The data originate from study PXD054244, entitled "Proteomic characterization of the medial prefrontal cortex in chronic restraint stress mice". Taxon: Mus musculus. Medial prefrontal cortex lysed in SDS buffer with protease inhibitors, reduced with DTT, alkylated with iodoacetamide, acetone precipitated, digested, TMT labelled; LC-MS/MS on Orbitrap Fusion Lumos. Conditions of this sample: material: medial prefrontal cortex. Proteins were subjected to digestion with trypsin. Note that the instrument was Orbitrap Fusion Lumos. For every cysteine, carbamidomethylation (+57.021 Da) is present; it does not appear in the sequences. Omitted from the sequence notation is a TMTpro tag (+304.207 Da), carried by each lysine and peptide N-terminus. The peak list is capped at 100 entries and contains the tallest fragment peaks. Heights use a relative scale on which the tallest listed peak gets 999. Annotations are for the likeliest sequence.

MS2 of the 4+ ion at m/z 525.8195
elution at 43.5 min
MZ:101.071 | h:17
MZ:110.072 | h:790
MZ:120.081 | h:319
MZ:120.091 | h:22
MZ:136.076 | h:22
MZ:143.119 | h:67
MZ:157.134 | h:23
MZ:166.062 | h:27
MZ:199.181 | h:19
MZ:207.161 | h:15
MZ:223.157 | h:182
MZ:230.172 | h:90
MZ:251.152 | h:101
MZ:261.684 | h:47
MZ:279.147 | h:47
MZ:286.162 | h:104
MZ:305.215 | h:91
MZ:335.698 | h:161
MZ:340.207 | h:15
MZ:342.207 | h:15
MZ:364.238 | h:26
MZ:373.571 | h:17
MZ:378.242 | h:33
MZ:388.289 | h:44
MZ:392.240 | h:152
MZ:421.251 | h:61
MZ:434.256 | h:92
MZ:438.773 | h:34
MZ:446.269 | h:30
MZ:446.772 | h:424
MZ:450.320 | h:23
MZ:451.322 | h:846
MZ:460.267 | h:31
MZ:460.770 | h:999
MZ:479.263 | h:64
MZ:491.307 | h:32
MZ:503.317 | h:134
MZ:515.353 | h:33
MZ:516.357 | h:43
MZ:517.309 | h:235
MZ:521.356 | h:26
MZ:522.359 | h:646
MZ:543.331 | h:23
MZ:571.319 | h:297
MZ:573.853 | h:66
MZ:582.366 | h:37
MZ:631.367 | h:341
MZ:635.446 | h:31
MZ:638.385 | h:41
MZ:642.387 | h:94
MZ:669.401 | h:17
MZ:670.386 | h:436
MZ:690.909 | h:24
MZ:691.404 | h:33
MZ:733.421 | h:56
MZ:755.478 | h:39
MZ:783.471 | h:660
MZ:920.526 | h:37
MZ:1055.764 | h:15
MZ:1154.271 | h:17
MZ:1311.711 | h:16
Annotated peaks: y(1) at 451.322; y(2) at 522.359; y(2) 2+ at 261.684; y(3) at 635.446; b(1) at 434.256; b(2) at 571.319; b(2) 2+ at 286.162; b(3) at 670.386; b(3) 2+ at 335.698; b(4) at 783.471; b(4) 2+ at 392.240; b(5) at 920.526; b(5) 2+ at 460.770; b(6) 2+ at 517.309; b(7) 2+ at 573.853; b(8) 2+ at 631.367; b(8) 3+ at 421.251; b(10) 2+ at 733.421; a(3) at 642.387; a(4) at 755.478; internal IH-CO at 223.157; internal IH at 251.152; internal IHI at 364.238; internal HIID at 479.263; imm H at 110.072; imm F at 120.081; intact tag at 305.215
Possible identities:
1. EHVIHIIDFGLAK | secure, 99%
Modified residues: only the fixed ones
Explained intensity: 82%
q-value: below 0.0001
Source protein: Casein kinase I isoform gamma-1 (Csnk1g1, Q8BTH8)
Position in protein: 180-192
Taxon: Mus musculus
Order taken from the database: F9-G10